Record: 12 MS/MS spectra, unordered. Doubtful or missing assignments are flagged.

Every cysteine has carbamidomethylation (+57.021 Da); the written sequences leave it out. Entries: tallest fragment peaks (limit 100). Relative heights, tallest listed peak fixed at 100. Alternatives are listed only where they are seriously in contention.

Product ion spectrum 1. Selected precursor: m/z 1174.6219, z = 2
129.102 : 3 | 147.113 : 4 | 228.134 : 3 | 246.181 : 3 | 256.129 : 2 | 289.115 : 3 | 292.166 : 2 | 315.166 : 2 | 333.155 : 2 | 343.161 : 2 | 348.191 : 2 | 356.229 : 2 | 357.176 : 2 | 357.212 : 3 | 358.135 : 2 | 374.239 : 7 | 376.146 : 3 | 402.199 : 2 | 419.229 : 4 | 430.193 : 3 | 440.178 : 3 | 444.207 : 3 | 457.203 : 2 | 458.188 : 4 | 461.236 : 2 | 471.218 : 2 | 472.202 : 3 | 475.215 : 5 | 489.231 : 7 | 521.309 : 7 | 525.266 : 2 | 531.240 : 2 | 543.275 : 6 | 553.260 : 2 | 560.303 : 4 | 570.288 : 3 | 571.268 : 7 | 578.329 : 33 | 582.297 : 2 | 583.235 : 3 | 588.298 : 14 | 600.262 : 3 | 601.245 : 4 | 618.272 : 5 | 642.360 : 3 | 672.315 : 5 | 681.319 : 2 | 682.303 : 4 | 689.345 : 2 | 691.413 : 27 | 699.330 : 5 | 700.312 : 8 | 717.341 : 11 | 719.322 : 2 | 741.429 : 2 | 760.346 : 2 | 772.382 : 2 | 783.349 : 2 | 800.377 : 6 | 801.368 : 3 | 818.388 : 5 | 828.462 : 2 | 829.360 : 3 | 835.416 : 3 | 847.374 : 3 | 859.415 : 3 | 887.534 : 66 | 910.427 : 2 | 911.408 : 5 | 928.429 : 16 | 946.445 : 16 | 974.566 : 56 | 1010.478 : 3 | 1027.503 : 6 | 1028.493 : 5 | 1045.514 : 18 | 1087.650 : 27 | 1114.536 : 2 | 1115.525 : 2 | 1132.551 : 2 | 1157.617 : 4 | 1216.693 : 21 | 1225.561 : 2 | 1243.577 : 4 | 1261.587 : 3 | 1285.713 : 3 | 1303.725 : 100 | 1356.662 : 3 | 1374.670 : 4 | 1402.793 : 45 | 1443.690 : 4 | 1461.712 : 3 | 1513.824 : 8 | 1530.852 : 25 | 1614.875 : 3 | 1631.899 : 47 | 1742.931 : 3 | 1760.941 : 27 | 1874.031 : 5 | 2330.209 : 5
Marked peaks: y1 147.113 | y2 246.181 | y3 374.239 | y4 521.309 | y5 578.329 | y6 691.413 | y8 887.534 | y9 974.566 | y10 1087.650 | y11 1216.693 | y12 1303.725 | y13 1402.793 | y14 1530.852 | y15 1631.899 | y16 1760.941 | y17 1874.031 | b5 475.215 | b6 588.298 | b7 717.341 | b8 818.388 | b9 946.445 | b10 1045.514 | b11 1132.551 | b12 1261.587 | b13 1374.670 | b14 1461.712 | y1-H2O 129.102 | y3-H2O 356.229 | y3-NH3 357.212 | y12-H2O 1285.713 | y14-NH3 1513.824 | y15-NH3 1614.875 | y16-H2O 1742.931 | b3-H2O 256.129 | b4-H2O 343.161 | b5-H2O 457.203 | b5-NH3 458.188 | b6-H2O 570.288 | b6-NH3 571.268 | b7-H2O 699.330 | b7-NH3 700.312 | b8-H2O 800.377 | b8-NH3 801.368 | b9-H2O 928.429 | b10-H2O 1027.503 | b10-NH3 1028.493 | b11-H2O 1114.536 | b11-NH3 1115.525 | b12-H2O 1243.577 | b13-H2O 1356.662 | b14-H2O 1443.690 | a6 560.303 | a7 689.345 | internal NL 228.134 | internal SSN 289.115 | internal SNL 315.166 | internal GFQ 333.155 | internal NLE 357.176 | internal SSSN 376.146 | internal SSNL 402.199 | internal SNLE 444.207 | internal PVLGFQ 642.360
Sequence: VSSSNLETQVSELSPVLGFQVK
Confidence in the match: very strong
Mods: none; Molecular formula: C103H170N26O36; Calculated mass: 2347.2271 Da; Backbone bonds with an ion: 16 of 21; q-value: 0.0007; Precursor neutral mass: 2347.229 Da; Stretches of unproven order: V1-N5, P15-V16

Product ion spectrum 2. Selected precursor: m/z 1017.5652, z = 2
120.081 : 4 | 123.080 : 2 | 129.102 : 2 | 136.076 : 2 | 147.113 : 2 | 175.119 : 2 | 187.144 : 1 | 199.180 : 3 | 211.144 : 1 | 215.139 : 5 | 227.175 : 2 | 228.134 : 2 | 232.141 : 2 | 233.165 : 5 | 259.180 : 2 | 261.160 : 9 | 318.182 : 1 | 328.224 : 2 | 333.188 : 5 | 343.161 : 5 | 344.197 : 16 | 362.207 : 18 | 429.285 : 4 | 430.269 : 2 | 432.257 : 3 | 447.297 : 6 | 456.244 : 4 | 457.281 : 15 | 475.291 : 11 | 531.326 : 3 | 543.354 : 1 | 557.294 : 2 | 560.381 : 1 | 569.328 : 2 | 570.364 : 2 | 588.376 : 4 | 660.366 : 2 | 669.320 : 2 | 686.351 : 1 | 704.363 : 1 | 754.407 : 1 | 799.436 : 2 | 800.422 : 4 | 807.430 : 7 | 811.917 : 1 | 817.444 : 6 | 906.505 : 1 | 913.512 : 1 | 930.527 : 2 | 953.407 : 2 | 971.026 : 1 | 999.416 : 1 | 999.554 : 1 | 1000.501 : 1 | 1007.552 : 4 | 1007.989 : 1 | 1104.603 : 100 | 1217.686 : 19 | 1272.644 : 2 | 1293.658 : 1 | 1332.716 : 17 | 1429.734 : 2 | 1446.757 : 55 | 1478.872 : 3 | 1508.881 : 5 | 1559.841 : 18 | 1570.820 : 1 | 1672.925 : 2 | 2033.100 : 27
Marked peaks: y1 175.119 | y2 232.141 | y3 333.188 | y4 432.257 | y5 531.326 | y6 660.366 | y7 807.430 | y8 906.505 | y9 1007.552 | y10 1104.603 | y11 1217.686 | y12 1332.716 | y13 1446.757 | y14 1559.841 | y15 1672.925 | b2 261.160 | b3 362.207 | b4 475.291 | b5 588.376 | b7 817.444 | b8 930.527 | y13-NH3 1429.734 | b3-H2O 344.197 | b4-H2O 457.281 | b5-H2O 570.364 | b7-H2O 799.436 | b7-NH3 800.422 | a2 233.165 | a4 447.297 | a5 560.381 | internal TL-CO 187.144 | internal LI-CO 199.180 | internal LP 211.144 | internal TL 215.139 | internal LI 227.175 | internal IN 228.134 | internal TLI 328.224 | internal IND 343.161 | internal LIND 456.244 | imm F 120.081
Sequence: LFTLINDLPTVFEVVTGR
Confidence in the match: very strong
Mods: none; Molecular formula: C95H152N22O27; Calculated mass: 2033.1197 Da; Backbone bonds with an ion: 16 of 17; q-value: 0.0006; Precursor neutral mass: 2033.116 Da; Stretches of unproven order: L1-F2

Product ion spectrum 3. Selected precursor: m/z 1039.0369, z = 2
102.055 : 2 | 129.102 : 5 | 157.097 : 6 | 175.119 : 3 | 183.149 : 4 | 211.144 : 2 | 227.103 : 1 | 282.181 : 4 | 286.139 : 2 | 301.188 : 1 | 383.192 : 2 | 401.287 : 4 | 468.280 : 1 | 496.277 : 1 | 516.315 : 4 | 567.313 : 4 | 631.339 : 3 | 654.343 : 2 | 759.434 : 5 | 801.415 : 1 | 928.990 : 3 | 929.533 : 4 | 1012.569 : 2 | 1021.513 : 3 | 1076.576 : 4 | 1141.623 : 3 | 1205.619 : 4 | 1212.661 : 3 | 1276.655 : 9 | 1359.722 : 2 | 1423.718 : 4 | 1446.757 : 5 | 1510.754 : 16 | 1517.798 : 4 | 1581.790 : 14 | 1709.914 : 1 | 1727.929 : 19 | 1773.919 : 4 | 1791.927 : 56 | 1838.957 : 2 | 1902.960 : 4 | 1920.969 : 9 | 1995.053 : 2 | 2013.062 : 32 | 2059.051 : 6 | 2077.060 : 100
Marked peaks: y1 175.119 | y3 401.287 | y4 516.315 | y5 631.339 | y6 759.434 | y8 929.533 | y9 1076.576 | y10 1205.619 | y11 1276.655 | y12 1423.718 | y13 1510.754 | y14 1581.790 | y16 1791.927 | y17 1920.969 | b2 157.097 | b3 286.139 | b4 383.192 | b5 496.277 | b6 567.313 | b7 654.343 | b8 801.415 | b18 1902.960 | y10-CH4SO 1141.623 | y11-CH4SO 1212.661 | y12-CH4SO 1359.722 | y13-CH4SO 1446.757 | y14-CH4SO 1517.798 | y16-CH4SO 1727.929 | y16-H2O 1773.919 | b18-CH4SO 1838.957 | a2 129.102 | a5 468.280 | precursor 2077.060 | internal PI-CO 183.149 | internal PI 211.144 | internal EP 227.103 | internal PIA 282.181 | imm E 102.055
Sequence: GVEPIASFAEM[Oxidation]GIKDDLLR
Confidence in the match: very strong
Mods: oxidation on M11; Molecular formula: C91H149N23O30S; Calculated mass: 2076.0561 Da; Backbone bonds with an ion: 15 of 18; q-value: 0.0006; Precursor neutral mass: 2076.059 Da; Stretches of unproven order: G1-V2, G12-I13

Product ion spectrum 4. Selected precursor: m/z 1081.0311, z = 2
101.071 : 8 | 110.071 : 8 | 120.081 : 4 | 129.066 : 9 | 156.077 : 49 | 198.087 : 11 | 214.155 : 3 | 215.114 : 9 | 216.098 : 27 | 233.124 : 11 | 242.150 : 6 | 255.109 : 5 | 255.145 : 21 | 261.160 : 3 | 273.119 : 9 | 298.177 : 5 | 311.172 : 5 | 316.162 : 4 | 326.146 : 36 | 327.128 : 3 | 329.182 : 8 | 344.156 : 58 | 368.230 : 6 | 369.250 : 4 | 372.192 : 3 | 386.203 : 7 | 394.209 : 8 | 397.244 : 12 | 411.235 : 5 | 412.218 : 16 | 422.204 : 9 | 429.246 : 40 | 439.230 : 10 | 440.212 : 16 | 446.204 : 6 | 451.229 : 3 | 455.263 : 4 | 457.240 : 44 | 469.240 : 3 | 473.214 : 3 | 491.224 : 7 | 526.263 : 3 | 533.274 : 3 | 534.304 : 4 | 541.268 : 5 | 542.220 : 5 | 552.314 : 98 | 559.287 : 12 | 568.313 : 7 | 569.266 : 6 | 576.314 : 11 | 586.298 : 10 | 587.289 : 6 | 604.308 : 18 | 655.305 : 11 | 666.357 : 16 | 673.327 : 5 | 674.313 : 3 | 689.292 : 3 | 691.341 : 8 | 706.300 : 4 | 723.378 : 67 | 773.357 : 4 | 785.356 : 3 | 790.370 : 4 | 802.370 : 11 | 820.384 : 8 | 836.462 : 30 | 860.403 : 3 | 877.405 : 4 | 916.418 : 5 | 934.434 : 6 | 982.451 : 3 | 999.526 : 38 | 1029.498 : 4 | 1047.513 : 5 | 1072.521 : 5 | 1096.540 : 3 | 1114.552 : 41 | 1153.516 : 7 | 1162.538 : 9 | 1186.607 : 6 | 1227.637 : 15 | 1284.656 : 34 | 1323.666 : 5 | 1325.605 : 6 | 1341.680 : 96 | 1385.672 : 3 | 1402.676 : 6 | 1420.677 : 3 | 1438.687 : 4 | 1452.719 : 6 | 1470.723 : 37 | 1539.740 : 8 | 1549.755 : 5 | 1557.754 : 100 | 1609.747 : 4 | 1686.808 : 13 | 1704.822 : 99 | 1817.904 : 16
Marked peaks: y13 1704.822 | y14 1817.904 | b2 216.098 | b3 344.156 | b4 457.240 | y13-H2O 1686.808 | b2-H2O 198.087 | b3-H2O 326.146 | b3-NH3 327.128 | b4-H2O 439.230 | b4-NH3 440.212 | b6-CH4SO 655.305 | b9-NH3 1029.498 | a1 101.071 | a3 316.162 | a4 429.246 | precursor-NH3 2+ 1072.521 | internal SQI-H2O 311.172 | internal SQI 329.182 | imm F 120.081
Sequence: QSQIDM[Oxidation]LTIEYELFRMK
Confidence in the match: weak
Precursor neutral mass: 2160.048 Da

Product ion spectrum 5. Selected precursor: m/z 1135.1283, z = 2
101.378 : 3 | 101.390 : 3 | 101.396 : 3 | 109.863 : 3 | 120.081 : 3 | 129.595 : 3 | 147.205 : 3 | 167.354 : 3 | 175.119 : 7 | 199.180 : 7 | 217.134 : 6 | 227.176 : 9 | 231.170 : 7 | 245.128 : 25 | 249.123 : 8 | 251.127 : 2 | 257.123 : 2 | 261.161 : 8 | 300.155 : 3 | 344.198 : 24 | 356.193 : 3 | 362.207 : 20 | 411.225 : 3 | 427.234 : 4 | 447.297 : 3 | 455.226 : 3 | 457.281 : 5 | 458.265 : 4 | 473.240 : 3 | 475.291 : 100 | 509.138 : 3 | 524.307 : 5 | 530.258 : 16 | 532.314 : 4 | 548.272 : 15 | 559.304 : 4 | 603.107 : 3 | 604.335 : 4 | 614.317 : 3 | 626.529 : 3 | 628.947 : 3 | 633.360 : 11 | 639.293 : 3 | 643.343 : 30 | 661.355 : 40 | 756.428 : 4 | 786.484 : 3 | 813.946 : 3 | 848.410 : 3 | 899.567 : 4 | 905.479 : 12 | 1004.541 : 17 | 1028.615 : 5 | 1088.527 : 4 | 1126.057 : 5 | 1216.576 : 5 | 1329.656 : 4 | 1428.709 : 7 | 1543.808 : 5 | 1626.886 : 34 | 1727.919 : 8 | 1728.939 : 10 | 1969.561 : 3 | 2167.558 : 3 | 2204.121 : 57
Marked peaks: y1 175.119 | y7 786.484 | y8 899.567 | y9 1028.615 | y14 1626.886 | y14 2+ 813.946 | y15 1727.919 | b2 227.176 | b5-H2O 524.307 | a2 199.180
Sequence: ILESVTPEQMLEILQTAVVR
Confidence in the match: strong
Mods: none; Molecular formula: C100H173N25O32S; Calculated mass: 2268.2399 Da; Backbone bonds with an ion: 7 of 19; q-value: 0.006; Precursor neutral mass: 2268.242 Da; Stretches of unproven order: E3-V5, P7-L11, L14-V19

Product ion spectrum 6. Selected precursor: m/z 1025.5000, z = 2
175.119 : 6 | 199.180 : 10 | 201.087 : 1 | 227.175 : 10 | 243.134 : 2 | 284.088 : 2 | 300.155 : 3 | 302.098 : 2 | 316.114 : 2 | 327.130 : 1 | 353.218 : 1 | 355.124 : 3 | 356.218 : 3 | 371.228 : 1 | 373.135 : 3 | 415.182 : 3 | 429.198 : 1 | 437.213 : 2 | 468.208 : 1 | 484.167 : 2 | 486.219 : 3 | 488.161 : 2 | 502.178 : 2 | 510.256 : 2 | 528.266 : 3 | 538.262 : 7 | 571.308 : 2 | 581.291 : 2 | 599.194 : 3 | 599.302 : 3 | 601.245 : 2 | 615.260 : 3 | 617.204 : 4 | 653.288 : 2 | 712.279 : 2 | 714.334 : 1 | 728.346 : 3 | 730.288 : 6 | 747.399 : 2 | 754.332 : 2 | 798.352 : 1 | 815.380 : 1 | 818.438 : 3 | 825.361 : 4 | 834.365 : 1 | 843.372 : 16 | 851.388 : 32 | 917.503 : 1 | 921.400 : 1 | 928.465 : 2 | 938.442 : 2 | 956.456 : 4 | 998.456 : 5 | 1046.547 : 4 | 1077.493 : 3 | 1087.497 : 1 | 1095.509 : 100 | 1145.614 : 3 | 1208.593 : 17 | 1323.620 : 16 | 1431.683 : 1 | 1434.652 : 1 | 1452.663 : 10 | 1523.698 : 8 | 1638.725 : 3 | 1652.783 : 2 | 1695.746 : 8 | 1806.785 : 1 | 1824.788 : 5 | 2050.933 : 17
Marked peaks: y1 175.119 | b5 528.266 | b6 599.302 | b7 728.346 | b8 815.380 | b9 928.465 | b17 2+ 938.442 | y12-NH3 1434.652 | b5-H2O 510.256 | b6-H2O 581.291 | a6 571.308
Sequence: LTTPDAESLSNVETRNM[Oxidation]R
Confidence in the match: moderate
Precursor neutral mass: 2048.985 Da

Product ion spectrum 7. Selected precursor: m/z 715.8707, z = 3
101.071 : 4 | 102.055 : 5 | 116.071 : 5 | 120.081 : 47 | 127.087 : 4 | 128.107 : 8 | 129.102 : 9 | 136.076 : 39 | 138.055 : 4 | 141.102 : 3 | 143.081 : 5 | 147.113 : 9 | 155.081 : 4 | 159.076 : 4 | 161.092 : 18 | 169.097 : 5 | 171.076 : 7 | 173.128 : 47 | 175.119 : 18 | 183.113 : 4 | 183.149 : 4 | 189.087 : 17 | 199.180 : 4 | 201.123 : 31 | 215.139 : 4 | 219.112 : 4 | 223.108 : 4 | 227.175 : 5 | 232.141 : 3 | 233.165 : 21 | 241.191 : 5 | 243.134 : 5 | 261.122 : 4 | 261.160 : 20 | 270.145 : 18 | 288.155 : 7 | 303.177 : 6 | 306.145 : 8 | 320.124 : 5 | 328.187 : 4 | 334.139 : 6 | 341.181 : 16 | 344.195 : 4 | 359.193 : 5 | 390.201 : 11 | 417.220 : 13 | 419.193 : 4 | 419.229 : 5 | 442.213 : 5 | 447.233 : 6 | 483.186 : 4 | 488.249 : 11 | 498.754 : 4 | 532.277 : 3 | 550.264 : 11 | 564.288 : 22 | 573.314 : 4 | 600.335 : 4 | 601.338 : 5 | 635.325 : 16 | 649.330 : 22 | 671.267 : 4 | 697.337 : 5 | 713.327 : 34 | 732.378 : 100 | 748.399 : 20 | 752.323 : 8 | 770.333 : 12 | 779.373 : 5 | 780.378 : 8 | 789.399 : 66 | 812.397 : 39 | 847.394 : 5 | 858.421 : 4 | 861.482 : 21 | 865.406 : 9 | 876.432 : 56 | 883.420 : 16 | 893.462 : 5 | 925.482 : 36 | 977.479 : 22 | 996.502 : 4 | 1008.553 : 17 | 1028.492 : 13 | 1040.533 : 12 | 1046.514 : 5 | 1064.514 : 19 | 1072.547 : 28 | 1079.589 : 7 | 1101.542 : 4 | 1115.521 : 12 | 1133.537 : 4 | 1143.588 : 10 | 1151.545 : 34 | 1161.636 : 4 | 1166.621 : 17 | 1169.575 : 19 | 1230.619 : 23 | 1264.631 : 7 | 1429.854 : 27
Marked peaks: no assignments
Sequence: no reliable match
Precursor neutral mass: 2144.590 Da

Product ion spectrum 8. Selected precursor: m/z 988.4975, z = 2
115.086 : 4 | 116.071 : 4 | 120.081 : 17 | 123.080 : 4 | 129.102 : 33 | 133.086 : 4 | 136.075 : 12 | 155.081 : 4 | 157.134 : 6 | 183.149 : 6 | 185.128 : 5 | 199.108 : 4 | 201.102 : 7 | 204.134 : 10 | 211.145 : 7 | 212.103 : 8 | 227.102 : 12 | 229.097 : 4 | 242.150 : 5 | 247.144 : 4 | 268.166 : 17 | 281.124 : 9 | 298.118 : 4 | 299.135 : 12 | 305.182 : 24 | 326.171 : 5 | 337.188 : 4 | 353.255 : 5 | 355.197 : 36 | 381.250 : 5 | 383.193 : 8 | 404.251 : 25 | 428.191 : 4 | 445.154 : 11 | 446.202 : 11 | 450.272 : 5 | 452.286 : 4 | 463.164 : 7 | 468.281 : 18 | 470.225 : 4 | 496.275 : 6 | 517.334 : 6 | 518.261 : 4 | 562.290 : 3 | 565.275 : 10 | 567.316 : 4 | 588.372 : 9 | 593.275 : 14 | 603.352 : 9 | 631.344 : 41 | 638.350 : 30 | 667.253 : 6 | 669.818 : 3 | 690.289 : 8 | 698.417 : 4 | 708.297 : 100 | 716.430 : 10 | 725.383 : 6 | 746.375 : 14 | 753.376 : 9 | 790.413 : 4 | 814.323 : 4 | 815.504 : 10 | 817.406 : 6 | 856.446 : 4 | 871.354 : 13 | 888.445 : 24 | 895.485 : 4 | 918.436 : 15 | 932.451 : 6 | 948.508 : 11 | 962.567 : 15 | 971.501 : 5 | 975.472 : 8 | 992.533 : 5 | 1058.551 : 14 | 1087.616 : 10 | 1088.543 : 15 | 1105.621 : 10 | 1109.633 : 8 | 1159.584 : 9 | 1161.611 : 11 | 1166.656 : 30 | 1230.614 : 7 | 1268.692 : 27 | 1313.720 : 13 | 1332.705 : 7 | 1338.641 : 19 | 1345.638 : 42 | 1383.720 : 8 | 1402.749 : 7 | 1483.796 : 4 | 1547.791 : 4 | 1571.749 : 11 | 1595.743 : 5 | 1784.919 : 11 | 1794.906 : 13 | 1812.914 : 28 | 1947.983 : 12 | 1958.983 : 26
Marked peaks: no assignments
Sequence: none found
Precursor neutral mass: 1974.980 Da

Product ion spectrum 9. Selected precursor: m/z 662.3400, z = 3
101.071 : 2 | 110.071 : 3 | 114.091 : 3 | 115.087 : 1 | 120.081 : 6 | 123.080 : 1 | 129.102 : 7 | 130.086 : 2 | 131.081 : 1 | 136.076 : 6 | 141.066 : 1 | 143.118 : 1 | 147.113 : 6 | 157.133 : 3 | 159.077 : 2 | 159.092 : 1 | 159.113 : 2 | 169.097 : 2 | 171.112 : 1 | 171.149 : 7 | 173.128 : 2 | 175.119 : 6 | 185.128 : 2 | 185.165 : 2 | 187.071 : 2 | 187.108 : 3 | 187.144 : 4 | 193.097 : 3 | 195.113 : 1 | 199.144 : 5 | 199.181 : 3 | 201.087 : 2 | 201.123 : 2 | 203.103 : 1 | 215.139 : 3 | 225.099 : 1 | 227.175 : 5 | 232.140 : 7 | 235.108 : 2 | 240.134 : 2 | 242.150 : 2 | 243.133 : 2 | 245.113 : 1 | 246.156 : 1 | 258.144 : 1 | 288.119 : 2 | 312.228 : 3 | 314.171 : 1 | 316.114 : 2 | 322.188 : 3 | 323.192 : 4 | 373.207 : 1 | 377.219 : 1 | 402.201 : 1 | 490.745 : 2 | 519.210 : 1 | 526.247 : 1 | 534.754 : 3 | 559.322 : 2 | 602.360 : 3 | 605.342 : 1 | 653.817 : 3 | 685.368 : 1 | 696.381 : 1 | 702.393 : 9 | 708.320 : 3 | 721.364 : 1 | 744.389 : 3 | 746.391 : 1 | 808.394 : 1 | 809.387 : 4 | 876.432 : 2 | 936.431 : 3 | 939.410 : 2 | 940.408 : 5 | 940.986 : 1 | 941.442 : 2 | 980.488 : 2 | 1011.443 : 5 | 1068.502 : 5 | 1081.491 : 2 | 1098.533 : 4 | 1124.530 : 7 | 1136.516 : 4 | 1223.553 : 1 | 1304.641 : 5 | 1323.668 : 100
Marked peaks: no assignments
Sequence: unassigned
Precursor neutral mass: 1983.998 Da

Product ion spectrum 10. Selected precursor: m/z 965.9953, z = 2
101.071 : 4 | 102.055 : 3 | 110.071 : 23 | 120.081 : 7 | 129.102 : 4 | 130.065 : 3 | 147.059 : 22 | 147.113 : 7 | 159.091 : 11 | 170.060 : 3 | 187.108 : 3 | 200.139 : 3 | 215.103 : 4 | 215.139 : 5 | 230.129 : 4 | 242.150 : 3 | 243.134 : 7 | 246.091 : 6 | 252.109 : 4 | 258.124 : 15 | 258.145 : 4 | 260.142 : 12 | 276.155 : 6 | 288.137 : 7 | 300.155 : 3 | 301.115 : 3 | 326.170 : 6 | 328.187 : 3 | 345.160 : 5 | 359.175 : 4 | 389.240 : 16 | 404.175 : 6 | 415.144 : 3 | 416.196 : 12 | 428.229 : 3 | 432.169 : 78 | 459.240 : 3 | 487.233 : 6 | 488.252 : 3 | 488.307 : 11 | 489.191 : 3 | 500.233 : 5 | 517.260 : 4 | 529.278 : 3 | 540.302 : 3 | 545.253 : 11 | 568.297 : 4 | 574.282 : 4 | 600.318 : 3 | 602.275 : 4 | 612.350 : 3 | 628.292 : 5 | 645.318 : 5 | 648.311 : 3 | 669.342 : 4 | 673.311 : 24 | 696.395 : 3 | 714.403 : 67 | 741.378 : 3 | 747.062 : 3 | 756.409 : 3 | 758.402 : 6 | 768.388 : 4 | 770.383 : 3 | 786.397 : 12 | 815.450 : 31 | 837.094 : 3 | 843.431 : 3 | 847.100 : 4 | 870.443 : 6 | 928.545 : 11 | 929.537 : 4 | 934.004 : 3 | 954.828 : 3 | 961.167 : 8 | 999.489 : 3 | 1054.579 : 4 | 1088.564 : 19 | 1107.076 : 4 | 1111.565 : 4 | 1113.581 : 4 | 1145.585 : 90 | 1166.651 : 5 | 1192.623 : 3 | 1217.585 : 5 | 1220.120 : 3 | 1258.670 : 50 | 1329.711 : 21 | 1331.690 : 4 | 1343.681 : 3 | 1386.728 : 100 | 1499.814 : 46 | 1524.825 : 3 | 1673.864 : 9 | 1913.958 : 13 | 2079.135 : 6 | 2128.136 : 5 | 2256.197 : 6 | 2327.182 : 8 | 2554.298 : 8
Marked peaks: no assignments
Sequence: no confident match
Precursor neutral mass: 1929.976 Da

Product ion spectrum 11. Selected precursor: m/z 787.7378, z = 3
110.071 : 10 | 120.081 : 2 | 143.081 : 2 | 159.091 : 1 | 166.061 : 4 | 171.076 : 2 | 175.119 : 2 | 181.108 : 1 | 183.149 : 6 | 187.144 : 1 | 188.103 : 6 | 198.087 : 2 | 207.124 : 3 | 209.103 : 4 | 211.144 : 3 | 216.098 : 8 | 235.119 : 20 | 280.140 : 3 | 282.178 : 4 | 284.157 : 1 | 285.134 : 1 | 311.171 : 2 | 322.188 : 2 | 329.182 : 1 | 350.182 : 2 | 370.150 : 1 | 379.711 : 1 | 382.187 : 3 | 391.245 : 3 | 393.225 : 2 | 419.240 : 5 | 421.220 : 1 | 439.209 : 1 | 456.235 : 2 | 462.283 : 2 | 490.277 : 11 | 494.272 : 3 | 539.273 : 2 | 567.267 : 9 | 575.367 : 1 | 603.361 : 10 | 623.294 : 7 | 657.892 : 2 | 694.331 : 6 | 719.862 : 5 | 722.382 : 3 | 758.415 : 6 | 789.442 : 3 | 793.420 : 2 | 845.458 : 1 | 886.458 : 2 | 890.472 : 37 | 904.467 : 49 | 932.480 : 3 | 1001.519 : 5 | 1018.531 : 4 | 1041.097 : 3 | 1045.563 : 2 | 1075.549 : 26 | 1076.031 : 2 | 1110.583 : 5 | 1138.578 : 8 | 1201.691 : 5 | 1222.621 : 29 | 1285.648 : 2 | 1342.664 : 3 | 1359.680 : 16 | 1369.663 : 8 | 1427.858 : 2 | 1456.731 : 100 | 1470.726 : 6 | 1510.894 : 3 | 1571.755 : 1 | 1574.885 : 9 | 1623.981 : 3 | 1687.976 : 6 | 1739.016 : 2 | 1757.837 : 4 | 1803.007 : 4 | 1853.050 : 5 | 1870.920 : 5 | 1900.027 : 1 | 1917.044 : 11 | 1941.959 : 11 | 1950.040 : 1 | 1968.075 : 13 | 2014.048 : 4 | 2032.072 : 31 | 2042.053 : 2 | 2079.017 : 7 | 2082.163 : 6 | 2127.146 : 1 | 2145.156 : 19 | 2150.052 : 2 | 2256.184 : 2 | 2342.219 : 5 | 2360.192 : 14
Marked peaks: no assignments
Sequence: no peptide assigned
Precursor neutral mass: 2360.192 Da

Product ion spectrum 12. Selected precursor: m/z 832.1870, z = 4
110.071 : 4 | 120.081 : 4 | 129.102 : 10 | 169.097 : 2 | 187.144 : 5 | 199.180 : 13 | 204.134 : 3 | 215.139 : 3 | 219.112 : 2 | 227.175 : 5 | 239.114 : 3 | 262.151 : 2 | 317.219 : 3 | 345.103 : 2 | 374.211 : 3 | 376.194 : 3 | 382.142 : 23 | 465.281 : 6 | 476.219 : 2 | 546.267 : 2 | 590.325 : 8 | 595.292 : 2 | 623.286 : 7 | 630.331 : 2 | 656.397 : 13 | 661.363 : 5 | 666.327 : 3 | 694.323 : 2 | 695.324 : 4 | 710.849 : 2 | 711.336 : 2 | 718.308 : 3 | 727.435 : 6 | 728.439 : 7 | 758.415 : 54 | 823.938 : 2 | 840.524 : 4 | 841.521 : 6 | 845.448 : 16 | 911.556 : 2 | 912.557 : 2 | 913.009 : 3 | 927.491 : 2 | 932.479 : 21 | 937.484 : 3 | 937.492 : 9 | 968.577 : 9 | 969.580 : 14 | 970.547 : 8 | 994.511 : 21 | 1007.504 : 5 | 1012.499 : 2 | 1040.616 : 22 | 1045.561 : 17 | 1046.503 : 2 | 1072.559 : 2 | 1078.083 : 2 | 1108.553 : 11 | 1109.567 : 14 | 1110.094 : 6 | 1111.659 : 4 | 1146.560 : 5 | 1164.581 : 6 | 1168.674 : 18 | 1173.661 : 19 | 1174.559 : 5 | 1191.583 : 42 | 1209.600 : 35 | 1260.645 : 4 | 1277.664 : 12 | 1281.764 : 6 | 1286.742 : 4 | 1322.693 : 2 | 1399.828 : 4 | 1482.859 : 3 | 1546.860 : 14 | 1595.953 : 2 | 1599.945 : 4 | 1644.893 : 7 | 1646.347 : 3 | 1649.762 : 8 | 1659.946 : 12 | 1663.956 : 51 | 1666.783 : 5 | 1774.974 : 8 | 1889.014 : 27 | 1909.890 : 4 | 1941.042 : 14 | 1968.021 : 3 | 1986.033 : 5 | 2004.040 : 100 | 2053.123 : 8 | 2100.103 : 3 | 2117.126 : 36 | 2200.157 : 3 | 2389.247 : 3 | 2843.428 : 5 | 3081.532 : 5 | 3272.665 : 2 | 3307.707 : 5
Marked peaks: y2 262.151 | y3 376.194 | y5 590.325 | y6 661.363 | y7 758.415 | y8 845.448 | y9 932.479 | y10 1045.561 | y11 1173.661 | y12 1286.742 | y13 1399.828 | y14 1546.860 | y15 1659.946 | y16 1774.974 | y17 1889.014 | y18 2004.040 | y19 2117.126 | y22 2389.247 | b2 227.175 | b4 465.281 | b8 937.492 | b9 994.511 | b10 1108.553 | b11 1209.600 | b12 1322.693 | b15 1666.783 | y14-CH4SO 1482.859 | y15-CH4SO 1595.953 | y18-H2O 1986.033 | y19-CH4SO 2053.123 | y19-NH3 2100.103 | y20-H2O 2200.157 | y26-H2O 2843.428 | y28-H2O 3081.532 | b10-NH3 2+ 546.267 | b11-H2O 1191.583 | b13-NH3 2+ 710.849 | b15-NH3 1649.762 | b17-NH3 1909.890 | a2 199.180 | internal PA 169.097 | internal IT-CO 187.144 | internal IT 215.139 | internal TH 239.114 | internal DND 345.103 | internal IM[Oxidation]L 374.211 | imm H 110.071 | imm F 120.081
Sequence: IITHPNFNGNTLDNDIM[Oxidation]LIKLSSPATLNSR
Confidence in the match: very strong
Mods: oxidation on M17; Molecular formula: C144H237N41O47S; Calculated mass: 3324.7136 Da; Backbone bonds with an ion: 22 of 29; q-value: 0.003; Precursor neutral mass: 3324.719 Da; Stretches of unproven order: T3-H4, P5-N8, T26-L27, S29-R30

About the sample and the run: Sample: Nicotiana benthamiana. enzyme=trypsin. These are deconvoluted peaks, so an ion of higher charge, the precursor included, can appear at its 1+ m/z.